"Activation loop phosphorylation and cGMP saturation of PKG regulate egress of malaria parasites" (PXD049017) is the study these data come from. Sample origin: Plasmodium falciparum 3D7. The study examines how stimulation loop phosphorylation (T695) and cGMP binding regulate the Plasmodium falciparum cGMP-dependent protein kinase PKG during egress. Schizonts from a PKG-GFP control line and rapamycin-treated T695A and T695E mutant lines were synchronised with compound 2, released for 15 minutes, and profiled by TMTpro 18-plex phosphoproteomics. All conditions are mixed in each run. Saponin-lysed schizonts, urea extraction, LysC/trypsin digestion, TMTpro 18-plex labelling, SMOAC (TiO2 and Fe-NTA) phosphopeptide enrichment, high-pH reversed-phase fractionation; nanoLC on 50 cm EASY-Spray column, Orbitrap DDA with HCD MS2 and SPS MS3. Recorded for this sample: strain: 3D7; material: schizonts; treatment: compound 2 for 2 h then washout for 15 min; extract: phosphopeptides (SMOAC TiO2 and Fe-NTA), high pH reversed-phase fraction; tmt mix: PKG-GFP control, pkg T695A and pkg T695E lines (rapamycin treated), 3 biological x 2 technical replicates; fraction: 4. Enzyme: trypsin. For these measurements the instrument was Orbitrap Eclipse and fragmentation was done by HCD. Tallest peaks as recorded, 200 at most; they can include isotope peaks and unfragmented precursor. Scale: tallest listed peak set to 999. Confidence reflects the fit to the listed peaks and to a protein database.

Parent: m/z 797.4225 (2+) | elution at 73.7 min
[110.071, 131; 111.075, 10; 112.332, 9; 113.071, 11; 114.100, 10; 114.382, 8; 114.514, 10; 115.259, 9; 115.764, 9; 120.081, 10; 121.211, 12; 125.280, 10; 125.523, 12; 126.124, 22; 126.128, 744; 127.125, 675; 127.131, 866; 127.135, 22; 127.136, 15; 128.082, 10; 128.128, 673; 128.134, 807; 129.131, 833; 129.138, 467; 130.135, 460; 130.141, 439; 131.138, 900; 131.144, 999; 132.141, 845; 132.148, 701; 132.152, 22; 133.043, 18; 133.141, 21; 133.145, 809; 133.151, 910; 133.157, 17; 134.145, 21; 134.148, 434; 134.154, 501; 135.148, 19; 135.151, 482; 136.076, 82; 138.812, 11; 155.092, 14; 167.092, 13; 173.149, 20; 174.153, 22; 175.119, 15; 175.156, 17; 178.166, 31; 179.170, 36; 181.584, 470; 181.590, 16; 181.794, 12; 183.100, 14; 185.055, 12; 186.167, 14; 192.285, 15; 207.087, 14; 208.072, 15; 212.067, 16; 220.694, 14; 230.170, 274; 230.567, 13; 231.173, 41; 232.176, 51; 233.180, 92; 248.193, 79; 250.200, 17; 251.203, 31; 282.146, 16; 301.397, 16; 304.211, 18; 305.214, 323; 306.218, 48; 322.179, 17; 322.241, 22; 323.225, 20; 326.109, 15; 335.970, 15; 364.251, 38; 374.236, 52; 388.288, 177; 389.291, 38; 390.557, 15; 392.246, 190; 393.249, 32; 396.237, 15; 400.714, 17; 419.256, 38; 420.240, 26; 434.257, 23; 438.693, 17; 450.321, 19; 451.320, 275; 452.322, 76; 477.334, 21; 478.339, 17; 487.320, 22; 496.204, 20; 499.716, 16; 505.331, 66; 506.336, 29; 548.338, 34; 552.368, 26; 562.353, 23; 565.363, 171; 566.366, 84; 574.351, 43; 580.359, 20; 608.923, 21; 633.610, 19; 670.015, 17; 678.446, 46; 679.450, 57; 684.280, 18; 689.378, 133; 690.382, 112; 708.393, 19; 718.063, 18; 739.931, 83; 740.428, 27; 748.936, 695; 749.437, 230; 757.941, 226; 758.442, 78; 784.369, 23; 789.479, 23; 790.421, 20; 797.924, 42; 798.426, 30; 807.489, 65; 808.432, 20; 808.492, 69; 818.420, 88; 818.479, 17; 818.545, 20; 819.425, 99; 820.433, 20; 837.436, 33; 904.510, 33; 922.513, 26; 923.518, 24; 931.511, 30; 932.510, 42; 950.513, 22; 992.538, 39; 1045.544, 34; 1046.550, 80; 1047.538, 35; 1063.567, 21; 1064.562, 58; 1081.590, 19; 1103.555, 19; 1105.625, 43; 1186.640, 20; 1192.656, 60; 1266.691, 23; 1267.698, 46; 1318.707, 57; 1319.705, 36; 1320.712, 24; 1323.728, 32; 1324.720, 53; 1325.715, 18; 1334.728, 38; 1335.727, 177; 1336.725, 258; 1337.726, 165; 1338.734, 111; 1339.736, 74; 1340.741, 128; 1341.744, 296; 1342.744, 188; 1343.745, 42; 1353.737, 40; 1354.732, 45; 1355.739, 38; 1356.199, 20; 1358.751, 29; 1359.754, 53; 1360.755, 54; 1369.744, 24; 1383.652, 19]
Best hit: (tmtpro)-SLS(ph)DEINK(tmtpro) (99%)
PTMs: a TMTpro tag on the N-terminus, phosphorylation on S3 and a TMTpro tag on K8
Calculated mass: 1592.8308 Da
Matched intensity: 68%
Backbone bonds with an ion: 7 of 7
Taxon: Plasmodium falciparum
Labelled peaks:
tag reporter	126.124
tag reporter	126.128
tag reporter	127.125
tag reporter	127.131
tag reporter	127.135
tag reporter	127.136
tag reporter	128.128
tag reporter	128.134
tag reporter	129.131
tag reporter	129.138
tag reporter	130.135
tag reporter	130.141
tag reporter	131.138
tag reporter	131.144
tag reporter	132.141
tag reporter	132.148
tag reporter	132.152
tag reporter	133.141
tag reporter	133.145
tag reporter	133.151
tag reporter	133.157
tag reporter	134.145
tag reporter	134.148
tag reporter	134.154
tag reporter	135.148
tag reporter	135.151
tag ion	305.214
tag ion M+1	306.218
a1	364.251
b1	392.246
b1 M+1	393.249
y1	451.320
y1 M+1	452.322
a2	477.334
b2-H2O	487.320
b2	505.331
b2 M+1	506.336
y2-NH3	548.338
y2	565.363
y2 M+1	566.366
b3-H3PO4	574.351
y3	678.446
b4-H3PO4	689.378
b4-H3PO4 M+1	690.382
y4-H2O	789.479
y4	807.489
b5-H3PO4	818.420
y5-H2O	904.510
y5	922.513
y5 M+1	923.518
b6-H3PO4	931.511
b7-H3PO4	1045.544